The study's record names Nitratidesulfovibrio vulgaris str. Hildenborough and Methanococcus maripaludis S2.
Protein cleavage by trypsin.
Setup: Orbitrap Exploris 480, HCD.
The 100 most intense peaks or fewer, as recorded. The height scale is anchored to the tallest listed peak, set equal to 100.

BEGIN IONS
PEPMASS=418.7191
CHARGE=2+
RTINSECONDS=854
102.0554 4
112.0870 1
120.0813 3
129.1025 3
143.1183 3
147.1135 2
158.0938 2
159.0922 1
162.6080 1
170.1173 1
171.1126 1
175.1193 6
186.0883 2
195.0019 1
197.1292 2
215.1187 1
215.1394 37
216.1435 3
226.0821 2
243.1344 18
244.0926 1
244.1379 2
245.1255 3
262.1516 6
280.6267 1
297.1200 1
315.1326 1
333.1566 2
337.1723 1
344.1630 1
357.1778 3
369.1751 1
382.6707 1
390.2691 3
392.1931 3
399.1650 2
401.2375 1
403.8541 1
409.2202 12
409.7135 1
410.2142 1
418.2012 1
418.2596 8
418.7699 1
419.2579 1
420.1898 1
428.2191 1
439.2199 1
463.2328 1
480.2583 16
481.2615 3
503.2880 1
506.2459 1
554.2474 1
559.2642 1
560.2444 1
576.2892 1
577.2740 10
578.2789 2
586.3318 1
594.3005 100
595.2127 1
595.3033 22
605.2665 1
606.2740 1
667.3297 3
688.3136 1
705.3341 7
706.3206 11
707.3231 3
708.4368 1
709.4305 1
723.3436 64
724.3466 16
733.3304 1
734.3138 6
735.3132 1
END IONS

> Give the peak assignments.
594.3005 [y5+] | 723.3436 [y6+] | 215.1394 [a2+] | 595.3033 [y5+ isotope] | 243.1344 [b2+] | 724.3466 [y6+ isotope] | 480.2583 [y4+] | 409.2202 [y3+] | 706.3206 [y6-NH3+] | 577.2740 [y5-NH3+] | 705.3341 [y6-H2O+] | 175.1193 [y1+] | 262.1516 [y2+] | 102.0554 [imm(E)] | 216.1435 [a2+ isotope] | 357.1778 [b3+] | 392.1931 [y3-NH3+] | 481.2615 [y4+ isotope] | 120.0813 [imm(F)] | 707.3231 [y6-NH3+ isotope] | 245.1255 [y2-NH3+] | 244.1379 [b2+ isotope] | 333.1566 [internal NAF] | 186.0883 [internal NA] | 158.0938 [y1-NH3+] | 578.2789 [y5-NH3+ isotope] | 226.0821 [internal EN-H2O] | 576.2892 [y5-H2O+] | 315.1326 [internal ENA] | 244.0926 [internal EN] | 463.2328 [y4-NH3+] | 297.1200 [internal ENA-H2O] | 428.2191 [b4+] | 420.1898 [internal NAFS] | 409.7135 [precursor-H2O++] | 112.0870 [imm(R-NH3)]

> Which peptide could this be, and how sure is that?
{"IENAFSR": "high"}